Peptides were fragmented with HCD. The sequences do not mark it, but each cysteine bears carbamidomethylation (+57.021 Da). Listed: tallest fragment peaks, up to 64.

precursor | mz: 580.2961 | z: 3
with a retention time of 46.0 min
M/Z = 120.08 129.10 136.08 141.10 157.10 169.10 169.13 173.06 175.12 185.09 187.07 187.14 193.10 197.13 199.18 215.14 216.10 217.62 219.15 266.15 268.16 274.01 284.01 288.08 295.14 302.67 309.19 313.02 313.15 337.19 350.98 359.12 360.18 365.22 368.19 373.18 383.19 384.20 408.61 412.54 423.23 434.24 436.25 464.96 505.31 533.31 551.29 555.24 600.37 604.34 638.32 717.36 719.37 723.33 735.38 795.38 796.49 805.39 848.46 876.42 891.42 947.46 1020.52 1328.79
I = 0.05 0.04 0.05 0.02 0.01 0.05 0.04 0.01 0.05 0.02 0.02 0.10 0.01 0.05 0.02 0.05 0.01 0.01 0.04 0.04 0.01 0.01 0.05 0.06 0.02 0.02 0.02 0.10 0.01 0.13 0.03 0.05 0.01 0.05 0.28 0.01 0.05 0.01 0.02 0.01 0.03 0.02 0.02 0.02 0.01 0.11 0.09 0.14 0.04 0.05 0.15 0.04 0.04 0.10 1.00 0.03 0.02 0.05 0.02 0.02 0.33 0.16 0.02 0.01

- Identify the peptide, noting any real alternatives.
  PAPAPVADGDIPSQFTR (confidence 99%)

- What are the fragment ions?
  120.08: immonium F
141.10: a2
157.10: int. PS-CO
169.10: b2
169.13: int. PV-CO
173.06: int. DG
175.12: y1
185.09: int. PS
187.07: int. AD
197.13: int. PV
216.10: int. SQ
266.15: b3
268.16: int. APV
288.08: int. DGD
295.14: int. PSQ-H2O
309.19: a4
313.15: int. PSQ
337.19: b4
359.12: int. ADGD
365.22: int. PAPV
368.19: y6++
383.19: int. PVAD
423.23: y3
434.24: b5
436.25: int. PAPVA
505.31: a6
533.31: b6
551.29: y4
555.24: int. PVADGD
604.34: b7
638.32: y5
717.36: y6-H2O
719.37: b8
735.38: y6
848.46: y7
891.42: b10